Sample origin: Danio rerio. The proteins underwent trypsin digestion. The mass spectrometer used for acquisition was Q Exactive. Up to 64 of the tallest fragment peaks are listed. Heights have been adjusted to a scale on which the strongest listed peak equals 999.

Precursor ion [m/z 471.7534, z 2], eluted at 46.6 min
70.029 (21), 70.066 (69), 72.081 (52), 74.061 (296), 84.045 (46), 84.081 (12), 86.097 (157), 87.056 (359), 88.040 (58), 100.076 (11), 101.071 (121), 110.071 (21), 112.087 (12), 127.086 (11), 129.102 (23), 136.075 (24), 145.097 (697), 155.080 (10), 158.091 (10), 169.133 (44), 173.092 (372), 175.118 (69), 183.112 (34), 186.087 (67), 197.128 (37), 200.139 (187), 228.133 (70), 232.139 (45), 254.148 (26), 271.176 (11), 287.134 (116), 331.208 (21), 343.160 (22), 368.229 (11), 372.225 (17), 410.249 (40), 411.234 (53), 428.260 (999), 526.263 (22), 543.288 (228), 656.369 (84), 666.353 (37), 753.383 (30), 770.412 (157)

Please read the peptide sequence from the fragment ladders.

Given a precursor m/z of 471.7534 and a charge of 2+, the neutral mass equals 941.492 Da.

y ions read from the C-terminal end; the starting point is water plus a proton (19.018):
y1 175.118: +156.100 = R
y2 232.139: +57.021 = G
y3 331.208: +99.069 = V
y4 428.260: +97.052 = P
y5 543.288: +115.028 = D
y6 656.369: +113.081 = L/I
y7 770.412: +114.043 = N
The whole peptide (MH+) lies 172.09 above the last y ion, matching tentatively A + T, order unknown

From a start of one proton (1.007), the b ions read from the N-terminal end:
b2 173.092: +172.085 = tentatively A + T, order unknown
b3 287.134: +114.042 = N

The steps fix {172.085}NLDPVGR, where a mass stands for residues that they leave open. Mass does not tell L from I, so L stands for either.

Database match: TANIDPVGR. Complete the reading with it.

172.085 Da is TA, whose residues add up to 172.085.
Calculated mass 941.493 Da; observed 941.492 Da.

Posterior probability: 99%
Labelled peaks:
428.26	y4
145.10	a2
173.09	b2
87.06	Imm-N
74.06	a1
543.29	y5
200.14	internal-NI-28
86.10	Imm-L/I
770.41	y7
287.13	b3
656.37	y6
228.13	internal-NI
175.12	y1
70.07	Imm-P
186.09	internal-AN
88.04	Imm-D
411.23	y4-17
72.08	Imm-V
232.14	y2
169.13	internal-PV-28
410.25	y4-18
197.13	internal-PV
753.38	y7-17
254.15	internal-PVG
526.26	y5-17
343.16	internal-NID
331.21	y3
112.09	Imm-R-17
158.09	y1-17
155.08	b2-18